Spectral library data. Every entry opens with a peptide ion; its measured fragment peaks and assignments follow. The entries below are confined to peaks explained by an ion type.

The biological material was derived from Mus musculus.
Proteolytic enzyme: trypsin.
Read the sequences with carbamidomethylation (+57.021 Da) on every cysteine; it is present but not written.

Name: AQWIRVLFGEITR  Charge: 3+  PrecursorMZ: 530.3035
[695.403, 100] = y(11)^2
[175.119, 25] = y(1)
[575.315, 23] = y(5)
[200.103, 23] = b(2)
[602.363, 23] = y(10)^2
[722.382, 22] = y(6)
[120.081, 20] = imm(F)
[183.076, 19] = b(2)-NH3
[751.420, 15] = y(12)-NH3^2 13C
[750.918, 15] = y(12)-NH3^2
[389.250, 10] = y(3)
[545.823, 10] = y(9)^2
[159.091, 9] = imm(W)
[934.536, 6] = y(8)
[655.360, 6] = b(5)
[754.431, 6] = b(6)
[259.139, 5] = y(2)-NH3
Confidence: 0.99